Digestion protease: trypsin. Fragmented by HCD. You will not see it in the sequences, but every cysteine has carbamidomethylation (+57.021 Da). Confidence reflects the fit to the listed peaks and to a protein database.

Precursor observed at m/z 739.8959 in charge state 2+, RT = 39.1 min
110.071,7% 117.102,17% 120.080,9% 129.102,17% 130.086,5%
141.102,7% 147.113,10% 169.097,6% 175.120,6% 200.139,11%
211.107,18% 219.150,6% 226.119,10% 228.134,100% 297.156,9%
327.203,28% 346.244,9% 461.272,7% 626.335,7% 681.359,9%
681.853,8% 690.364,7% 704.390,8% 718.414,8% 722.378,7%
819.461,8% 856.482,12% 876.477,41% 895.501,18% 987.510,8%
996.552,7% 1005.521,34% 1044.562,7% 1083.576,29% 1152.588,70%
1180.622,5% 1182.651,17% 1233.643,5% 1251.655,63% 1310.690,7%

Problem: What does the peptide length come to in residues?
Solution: It contains 14 residues.

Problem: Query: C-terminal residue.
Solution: K = lysine.

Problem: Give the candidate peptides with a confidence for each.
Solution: VQVFEGTSGIDAKK (99%)

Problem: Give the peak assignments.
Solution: imm(F) (120.080) | y1-H2O (129.102) | y1-NH3 (130.086) | y1 (147.113) | a2 (200.139) | b2-NH3 (211.107) | b2 (228.134) | b3 (327.203) | y3 (346.244) | y4 (461.272) | y12++ (626.335) | y13-H2O++ (681.359) | y13-NH3++ (681.853) | y13++ (690.364) | y7 (718.414) | y8 (819.461) | y9 (876.477) | y10-H2O (987.510) | y10 (1005.521) | y11 (1152.588) | y12-H2O (1233.643) | y12 (1251.655)